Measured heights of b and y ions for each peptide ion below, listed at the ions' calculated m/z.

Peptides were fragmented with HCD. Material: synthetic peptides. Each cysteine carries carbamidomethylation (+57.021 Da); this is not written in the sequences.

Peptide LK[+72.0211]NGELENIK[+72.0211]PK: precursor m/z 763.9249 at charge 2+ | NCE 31
147.113 57 y1
244.166 100 y2
314.207 51 b2
428.250 33 b3
444.282 80 y3
457.271 6 y7^2
485.272 2 b4
550.303 4 y9^2
557.366 11 y4
614.314 26 b5
671.409 22 y5
707.383 38 y11^2
800.451 17 y6
856.441 7 b7
913.535 46 y7
970.484 23 b8
1083.568 8 b9
1099.599 57 y9
1213.642 99 y10

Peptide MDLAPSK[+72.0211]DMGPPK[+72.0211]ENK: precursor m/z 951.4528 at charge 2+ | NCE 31
147.113 13 y1
247.075 65 b2
261.156 15 y2
360.159 100 b3
390.198 12 y3
431.196 15 b4
590.314 10 y4
615.281 8 b6
644.316 4 y10^2
687.367 11 y5
736.359 79 y12^2
771.877 6 y13^2
784.420 72 y6
815.397 5 b7
841.441 59 y7
885.933 1 y15^2
930.424 1 b8
972.482 25 y8
1061.464 1 b9
1087.509 23 y9
1287.625 12 y10
1374.657 8 y11
1471.710 48 y12
1542.747 6 y13

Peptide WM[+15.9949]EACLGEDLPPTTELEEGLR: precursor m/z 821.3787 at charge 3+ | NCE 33
175.119 12 y1
334.122 4 b2
345.224 5 y3
463.165 5 b3
474.267 7 y4
534.202 5 b4
572.796 12 y10^2
603.310 5 y5
621.322 100 y11^2
716.394 12 y6
845.436 8 y7
864.338 9 b7
946.484 12 y8
1047.532 16 y9
1144.584 54 y10
1241.637 59 y11

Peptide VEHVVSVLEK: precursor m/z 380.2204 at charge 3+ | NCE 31
147.113 85 y1
183.592 1 b3^2
195.123 13 y3^2
229.118 5 b2
233.126 6 b4^2
244.658 5 y4^2
276.155 42 y2
282.661 3 b5^2
326.177 6 b6^2
337.708 3 y6^2
366.177 100 b3
389.239 80 y3
455.771 15 y8^2
465.246 55 b4
488.308 32 y4
520.293 25 y9^2
564.314 18 b5
575.340 69 y5
651.346 23 b6
674.408 24 y6
750.414 3 b7
773.477 24 y7
863.499 1 b8

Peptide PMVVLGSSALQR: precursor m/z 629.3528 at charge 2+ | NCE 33
175.119 27 y1
229.101 100 b2
303.178 3 y2
328.169 81 b3
427.237 27 b4
487.299 2 y4
540.321 4 b5
574.331 5 y5
661.363 13 y6
718.384 100 y7
831.468 94 y8
930.537 72 y9
1029.605 55 y10
1160.646 16 y11

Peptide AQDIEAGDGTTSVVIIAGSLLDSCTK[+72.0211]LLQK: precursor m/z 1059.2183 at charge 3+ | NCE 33
147.113 67 y1
200.103 41 b2
275.171 45 y2
315.130 100 b3
388.255 57 y3
428.214 41 b4
501.340 64 y4
557.257 28 b5
628.294 23 b6
685.315 16 b7
701.456 25 y5
800.342 24 b8
802.503 28 y6
1146.491 13 b12
1245.559 49 b13
1344.628 62 b14
1457.712 19 b15
1534.815 17 y13

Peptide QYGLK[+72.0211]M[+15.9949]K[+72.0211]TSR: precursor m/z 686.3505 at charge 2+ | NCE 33
175.119 31 y1
262.151 37 y2
292.129 24 b2
349.151 20 b3
363.199 46 y3
455.737 52 y6^2
462.235 12 b4
512.279 11 y7^2
540.790 12 y8^2
563.315 70 y4
622.321 12 y9^2
710.350 100 y5
910.466 89 y6
1023.550 13 y7
1080.572 98 y8
1243.635 10 y9

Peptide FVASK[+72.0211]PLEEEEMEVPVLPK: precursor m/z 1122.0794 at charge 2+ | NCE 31
147.113 22 y1
244.166 76 y2
247.144 28 b2
318.181 16 b3
357.250 25 y3
405.213 9 b4
456.318 2 y4
553.371 100 y5
652.439 4 y6
819.918 31 y14^2
912.522 12 y8
919.976 32 y15^2
1000.500 30 b17^2
1073.551 2 b9
1170.608 10 y10
1541.777 4 y13
1638.829 89 y14
1997.015 3 y17

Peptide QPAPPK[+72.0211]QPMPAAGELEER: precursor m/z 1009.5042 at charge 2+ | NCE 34
175.119 47 y1
226.119 8 b2
297.156 8 b3
304.162 9 y2
491.261 11 b5
546.288 5 y4
732.352 7 y6
803.389 4 y7
861.430 75 y15^2
874.427 6 y8
922.448 8 b17^2
945.475 6 y17^2
971.479 22 y9
1102.520 5 y10
1199.573 100 y11
1286.656 20 b12
1327.631 9 y12
1624.800 17 y14
1721.853 17 y15
1792.890 5 y16

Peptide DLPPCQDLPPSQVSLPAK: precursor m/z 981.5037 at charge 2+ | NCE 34
147.113 23 y1
218.150 12 y2
229.118 49 b2
315.203 100 y3
326.171 5 b3
428.287 10 y4
515.319 10 y5
711.313 56 b6
826.340 8 b7
867.448 63 y16^2
926.531 5 y9
939.424 7 b8
1023.583 68 y10
1036.477 5 b9
1133.530 14 b10
1136.667 6 y11
1636.836 6 y15

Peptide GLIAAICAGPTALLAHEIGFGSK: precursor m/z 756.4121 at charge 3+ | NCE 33
147.113 63 y1
171.113 45 b2
284.197 72 b3
291.166 20 y3
355.234 36 b4
426.271 57 b5
438.235 13 y4
495.256 36 y5
608.340 25 y6
720.896 42 y14^2
737.383 23 y7
749.407 100 y15^2
784.925 40 y16^2
864.941 78 y17^2
874.442 55 y8
921.483 41 y18^2
945.479 67 y9
957.001 22 y19^2
1058.563 48 y10
1171.647 42 y11
1242.684 24 y12
1440.785 40 y14
1497.806 37 y15